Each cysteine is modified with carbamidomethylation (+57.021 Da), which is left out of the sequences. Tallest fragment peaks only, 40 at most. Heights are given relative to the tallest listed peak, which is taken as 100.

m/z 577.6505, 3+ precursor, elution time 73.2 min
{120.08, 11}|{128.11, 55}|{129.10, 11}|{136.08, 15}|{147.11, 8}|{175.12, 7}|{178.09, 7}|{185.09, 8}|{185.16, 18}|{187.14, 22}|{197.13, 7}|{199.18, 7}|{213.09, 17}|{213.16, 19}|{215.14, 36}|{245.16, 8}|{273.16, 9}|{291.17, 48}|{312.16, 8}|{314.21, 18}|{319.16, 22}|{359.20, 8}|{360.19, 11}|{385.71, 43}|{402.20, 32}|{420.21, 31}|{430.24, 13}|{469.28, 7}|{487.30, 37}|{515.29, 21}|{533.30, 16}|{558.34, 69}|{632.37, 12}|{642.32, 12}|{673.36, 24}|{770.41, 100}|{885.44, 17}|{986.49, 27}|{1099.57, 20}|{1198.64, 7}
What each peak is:
147.11: y1
487.30: y4
558.34: y5
673.36: y6
770.41: y7
385.71: y7^2
885.44: y8
986.49: y9
1099.57: y10
1198.64: y11
319.16: b2
420.21: b3
533.30: b4
632.37: b5
129.10: y1-18
402.20: b3-18
515.29: b4-18
128.11: a1
291.17: a2
185.09: internal-PS
185.16: internal-LV-28
187.14: internal-TL-28
197.13: internal-TL-18
213.09: internal-DP
213.16: internal-LV
215.14: internal-TL
314.21: internal-TLV
136.08: immonium Y
Best candidate: [Acetyl]-LYTLVLTDPDAPSRK (firm)
Modifications: acetylation on the N-terminus; Theoretical neutral mass: 1729.9251 Da; Matched intensity: 88%; Bonds covered: 11 of 14; Protein match: Phosphatidylethanolamine-binding protein 1 (PEBP1, P30086); Position in protein: 63-77; Taxon: Homo sapiens; Precursor neutral mass: 1729.930 Da; Residues the ladder does not order: L1-Y2, P12-R14

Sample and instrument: Sample from Homo sapiens. Sample details: clinical group: histologically normal; time: adult; material: testis; extract: SDS-PAGE gel protein fractionation; method: gel fractionation, LTQ Orbitrap Elite; fraction: 21. The digestion used trypsin. Method used for fragmentation: HCD.